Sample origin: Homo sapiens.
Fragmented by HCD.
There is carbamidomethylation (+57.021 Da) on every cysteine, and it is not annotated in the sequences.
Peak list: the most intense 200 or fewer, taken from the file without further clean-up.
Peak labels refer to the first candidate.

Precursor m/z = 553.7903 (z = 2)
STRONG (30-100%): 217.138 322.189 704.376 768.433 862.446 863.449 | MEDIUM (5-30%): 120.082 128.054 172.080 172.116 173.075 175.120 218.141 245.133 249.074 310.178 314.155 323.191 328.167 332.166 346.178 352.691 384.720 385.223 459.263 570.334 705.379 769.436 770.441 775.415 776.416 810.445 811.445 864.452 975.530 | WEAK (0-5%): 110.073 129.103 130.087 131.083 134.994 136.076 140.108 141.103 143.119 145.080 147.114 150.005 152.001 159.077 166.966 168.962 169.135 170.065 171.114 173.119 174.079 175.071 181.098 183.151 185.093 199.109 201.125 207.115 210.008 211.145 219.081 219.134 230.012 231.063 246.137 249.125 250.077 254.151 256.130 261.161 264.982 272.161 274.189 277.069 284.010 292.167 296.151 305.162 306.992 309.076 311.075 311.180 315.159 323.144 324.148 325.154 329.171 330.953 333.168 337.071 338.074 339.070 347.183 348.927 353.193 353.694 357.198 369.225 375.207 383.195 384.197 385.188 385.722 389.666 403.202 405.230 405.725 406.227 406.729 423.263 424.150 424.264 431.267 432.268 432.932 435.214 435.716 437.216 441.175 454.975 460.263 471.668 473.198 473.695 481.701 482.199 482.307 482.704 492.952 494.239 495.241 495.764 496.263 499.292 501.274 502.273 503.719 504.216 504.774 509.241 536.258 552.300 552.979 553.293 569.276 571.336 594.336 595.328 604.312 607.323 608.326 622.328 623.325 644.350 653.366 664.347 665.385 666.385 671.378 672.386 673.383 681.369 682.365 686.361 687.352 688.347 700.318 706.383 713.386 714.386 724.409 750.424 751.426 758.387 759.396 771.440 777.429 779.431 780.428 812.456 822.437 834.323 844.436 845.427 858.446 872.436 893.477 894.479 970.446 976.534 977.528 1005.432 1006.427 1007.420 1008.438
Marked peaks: 120.082: immonium F; 131.083: int SA-CO; 143.119: int LG-CO; 159.077: int SA; 171.114: int LG; 175.120: y1; 183.151: int PL-CO; 201.125: int IS; 211.145: int PL; 217.138: a2; 218.141: a2 M+1; 245.133: b2; 246.137: b2 M+1; 254.151: int ISA-H2O; 256.130: int SAP; 272.161: int ISA; 305.162: y2-NH3; 314.155: b3-H2O; 315.159: b3-H2O M+1; 322.189: y2; 323.191: y2 M+1; 332.166: b3; 333.168: b3 M+1; 352.691: y6++; 353.193: y6++ M+1; 353.694: y6++ M+2; 375.207: a4; 383.195: int PLGD; 384.197: int PLGD M+1; 385.188: b4-H2O; 403.202: b4; 437.216: y3; 494.239: y4; 495.241: y4 M+1; 595.328: b6-H2O; 607.323: y5; 608.326: y5 M+1; 686.361: y6-H2O; 687.352: y6-NH3; 704.376: y6; 705.379: y6 M+1; 706.383: y6 M+2; 758.387: y7-NH3; 775.415: y7; 776.416: y7 M+1; 844.436: y8-H2O; 845.427: y8-NH3; 862.446: y8; 863.449: y8 M+1; 864.452: y8 M+2; 975.530: y9; 976.534: y9 M+1
Best candidate: MISAPLGDFR, probability 99%
Modifications: none
Calculated mass: 1105.5590 Da
Mass error: +6.3 ppm
Intensity explained: 57%
Bond coverage: 9 of 9
Protein match: Cdc42 effector protein 4 (CDC42EP4, Q9H3Q1)
Organism: Homo sapiens
Measured neutral mass: 1105.566 Da
Order taken from the database: none